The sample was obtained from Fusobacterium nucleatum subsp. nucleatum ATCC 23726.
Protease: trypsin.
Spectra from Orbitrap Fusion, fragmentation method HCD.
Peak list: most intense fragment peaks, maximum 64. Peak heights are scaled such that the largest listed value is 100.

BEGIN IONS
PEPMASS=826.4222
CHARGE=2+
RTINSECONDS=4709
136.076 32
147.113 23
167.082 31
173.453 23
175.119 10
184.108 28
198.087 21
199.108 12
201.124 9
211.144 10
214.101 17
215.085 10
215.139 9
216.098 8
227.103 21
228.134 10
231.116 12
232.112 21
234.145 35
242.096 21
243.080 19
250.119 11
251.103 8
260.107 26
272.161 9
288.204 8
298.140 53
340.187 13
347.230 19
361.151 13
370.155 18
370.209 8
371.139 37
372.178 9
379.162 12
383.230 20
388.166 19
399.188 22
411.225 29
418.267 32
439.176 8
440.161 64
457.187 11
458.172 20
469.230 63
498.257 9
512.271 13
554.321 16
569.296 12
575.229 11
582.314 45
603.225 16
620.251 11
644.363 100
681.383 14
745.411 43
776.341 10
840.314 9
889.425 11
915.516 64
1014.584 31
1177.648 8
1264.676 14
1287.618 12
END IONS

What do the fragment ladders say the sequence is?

The 2+ precursor at m/z 826.4222 corresponds to a neutral mass of 1650.830 Da.

The y ions, taken from the C-terminus, build up from water plus a proton (19.018):
y1 147.113: +128.095 = K
y2 234.145: +87.032 = S
y3 347.230: +113.085 = L/I
y4 418.267: +71.037 = A
y6 644.363: +226.096 = a gap that could be E + P
y7 745.411: +101.048 = T
y9 915.516: +170.105 = a gap that could be A + V, or G + L/I
y10 1014.584: +99.068 = V
y11 1177.648: +163.064 = Y
y12 1264.676: +87.028 = S
Gap between the last y ion and the whole peptide (MH+): 387.16 = a gap that this step does not resolve

b ladder from the N-terminus, baseline proton = 1.007:
b2 260.107: +259.100 = a gap that could be C(+57.02) + V, or M + Q
b3 388.166: +128.059 = Q

That gives [259.100 Da]QSYV[170.105 Da]T[226.096 Da]ALSK; these steps do not settle the rest. Read L as L or I.

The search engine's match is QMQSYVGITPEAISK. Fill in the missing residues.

259.100 = QM (calculated 259.099)
170.105 = GI (calculated 170.106)
226.096 = PE (calculated 226.095)
Whole peptide: calculated 1650.829 Da, measured 1650.830.

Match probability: 99%
Annotation: 136.076 (immonium Y) | 147.113 (y1) | 198.087 (internal QS-H2O) | 199.108 (internal TP) | 201.124 (internal IS) | 215.139 (internal IT) | 216.098 (internal QS) | 227.103 (internal PE) | 232.112 (a2) | 234.145 (y2) | 242.096 (b2-H2O) | 243.080 (b2-NH3) | 251.103 (internal SY) | 260.107 (b2) | 272.161 (internal GIT) | 298.140 (internal PEA) | 347.230 (y3) | 361.151 (internal QSY-H2O) | 370.155 (b3-H2O) | 371.139 (b3-NH3) | 379.162 (internal QSY) | 388.166 (b3) | 399.188 (internal TPEA) | 411.225 (internal PEAI) | 418.267 (y4) | 457.187 (b4-H2O) | 458.172 (b4-NH3) | 498.257 (internal PEAIS) | 620.251 (b5-H2O) | 644.363 (y6) | 745.411 (y7) | 776.341 (b7-H2O) | 889.425 (b8-H2O) | 915.516 (y9) | 1014.584 (y10) | 1177.648 (y11) | 1264.676 (y12)